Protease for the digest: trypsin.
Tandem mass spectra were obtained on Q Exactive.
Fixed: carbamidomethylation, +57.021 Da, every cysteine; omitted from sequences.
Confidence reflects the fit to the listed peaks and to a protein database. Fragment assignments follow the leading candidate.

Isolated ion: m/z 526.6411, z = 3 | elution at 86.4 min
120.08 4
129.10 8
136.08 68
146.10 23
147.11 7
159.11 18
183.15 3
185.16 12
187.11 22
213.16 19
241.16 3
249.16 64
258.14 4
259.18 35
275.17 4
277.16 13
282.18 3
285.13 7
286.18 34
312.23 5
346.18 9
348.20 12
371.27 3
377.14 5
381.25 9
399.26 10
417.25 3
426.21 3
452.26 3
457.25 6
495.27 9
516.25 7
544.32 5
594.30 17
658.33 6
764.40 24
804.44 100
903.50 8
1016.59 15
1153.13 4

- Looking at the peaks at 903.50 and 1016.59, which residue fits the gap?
  The step is 113.09; leucine or isoleucine (L/I) has residue mass 113.08 and matches it.

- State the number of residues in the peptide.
  13 residues.

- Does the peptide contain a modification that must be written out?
  No.

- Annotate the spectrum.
  120.08: imm. F, 129.10: y1-18, 136.08: imm. Y, 147.11: y1, 159.11: internal SV-28, 185.16: internal VL-28, 187.11: internal SV, 213.16: internal VL, 249.16: a2, 277.16: b2, 285.13: internal HF, 286.18: internal SVV, 312.23: internal VVL, 346.18: b3-18, 348.20: internal PIH, 399.26: internal LSVV, 452.26: y7^2+, 457.25: y3, 495.27: internal PIHF, 544.32: b5-18, 658.33: internal PIHFY, 804.44: y6, 903.50: y7, 1016.59: y8

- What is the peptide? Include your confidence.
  {"YLSVVLVPIHFYK": "very high"}

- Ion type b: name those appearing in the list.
  b2.

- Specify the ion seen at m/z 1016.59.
  m/z 1016.59 is labelled y8, which refers to the last 8 residues (LVPIHFYK), charge 1+.

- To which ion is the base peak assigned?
  The m/z 804.44 peak is y6, meaning the last 6 residues (PIHFYK), charge 1+.

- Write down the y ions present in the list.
  y1, y3, y6, y7 and y8.